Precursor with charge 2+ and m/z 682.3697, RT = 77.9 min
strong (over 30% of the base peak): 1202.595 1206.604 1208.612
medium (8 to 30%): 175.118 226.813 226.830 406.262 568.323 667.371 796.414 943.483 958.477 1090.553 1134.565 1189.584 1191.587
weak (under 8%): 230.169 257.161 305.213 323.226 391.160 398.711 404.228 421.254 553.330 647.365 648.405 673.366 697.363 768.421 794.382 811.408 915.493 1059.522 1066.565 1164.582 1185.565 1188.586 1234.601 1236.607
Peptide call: [TMTpro]-TFNEFFVR
Confidence: 99%
Formula: C59[13C]7H95N13[15N]2O16
Theoretical neutral mass: 1362.7257 Da
Precursor error: -0.6 ppm
Observed mass: 1362.725 Da
Fragment ions: 796.414 (b4) | 568.323 (y4) | 175.118 (y1) | 943.483 (b5) | 1090.553 (b6) | 667.371 (b3) | 958.477 (y7) | 406.262 (b1) | 391.160 (FNE internal) | 257.161 (y2-NH3) | 768.421 (a4) | 305.213 (cleaved tag) | 794.382 (y6-NH3) | 421.254 (y3) | 915.493 (a5) | 553.330 (b2) | 673.366 (precursor-H2O++) | 404.228 (y3-NH3) | 697.363 (y5) | 811.408 (y6)

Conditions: Cleaved with trypsin. Instrument: Orbitrap Fusion Lumos.